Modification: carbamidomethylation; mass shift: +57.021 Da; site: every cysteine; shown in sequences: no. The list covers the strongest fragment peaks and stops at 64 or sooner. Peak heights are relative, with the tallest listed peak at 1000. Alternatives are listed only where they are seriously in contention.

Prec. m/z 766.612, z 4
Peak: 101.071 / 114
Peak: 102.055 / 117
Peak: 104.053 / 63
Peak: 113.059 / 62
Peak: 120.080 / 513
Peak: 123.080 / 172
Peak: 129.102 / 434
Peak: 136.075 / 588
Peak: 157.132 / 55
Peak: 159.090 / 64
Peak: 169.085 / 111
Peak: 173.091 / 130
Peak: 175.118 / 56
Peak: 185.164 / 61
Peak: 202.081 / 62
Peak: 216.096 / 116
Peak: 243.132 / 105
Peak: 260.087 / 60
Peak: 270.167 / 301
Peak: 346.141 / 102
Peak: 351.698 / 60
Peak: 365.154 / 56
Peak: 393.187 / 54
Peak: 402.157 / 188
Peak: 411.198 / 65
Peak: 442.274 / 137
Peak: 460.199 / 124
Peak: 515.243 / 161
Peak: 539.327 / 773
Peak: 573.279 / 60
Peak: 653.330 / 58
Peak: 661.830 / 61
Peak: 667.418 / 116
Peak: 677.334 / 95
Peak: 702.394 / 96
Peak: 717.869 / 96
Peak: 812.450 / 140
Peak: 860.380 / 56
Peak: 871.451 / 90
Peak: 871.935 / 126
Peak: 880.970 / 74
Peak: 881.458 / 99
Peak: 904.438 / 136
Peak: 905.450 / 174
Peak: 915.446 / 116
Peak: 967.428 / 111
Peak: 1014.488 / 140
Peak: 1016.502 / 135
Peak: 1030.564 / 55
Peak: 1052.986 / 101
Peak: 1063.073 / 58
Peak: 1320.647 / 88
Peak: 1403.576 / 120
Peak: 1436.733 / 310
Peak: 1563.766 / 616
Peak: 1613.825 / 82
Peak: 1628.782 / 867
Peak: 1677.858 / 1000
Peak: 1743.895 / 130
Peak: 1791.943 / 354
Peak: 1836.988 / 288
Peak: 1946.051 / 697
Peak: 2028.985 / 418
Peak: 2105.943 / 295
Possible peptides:
1. SGDAAIVDMVPGK(+68.03)PMCVESFSDYPPLGR - 0.40
2. something unlisted - 0.60
Peak assignments:
imm. E	102.06
imm. M	104.05
imm. F	120.08
imm. Y	136.08
y1	175.12
b3	260.09
y5^2	270.17
int(VDM)	346.14
y6^2	351.70
b5	402.16
y4	442.27
b6	515.24
y5	539.33
y6	702.39
b9	860.38
y8	904.44
y16-NH3^2	967.43
y18^2	1052.99

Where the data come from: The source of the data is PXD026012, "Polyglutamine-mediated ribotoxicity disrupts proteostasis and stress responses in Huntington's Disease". Organisms in this study: Homo sapiens and Mus musculus. Recorded for this sample: method: HCD, Orbitrap MS/MS peak list (MaxQuant). The peptides come from proteins digested with trypsin. Peaks come from MaxQuant's processed lists, in which most multiply charged fragments are given as 1+.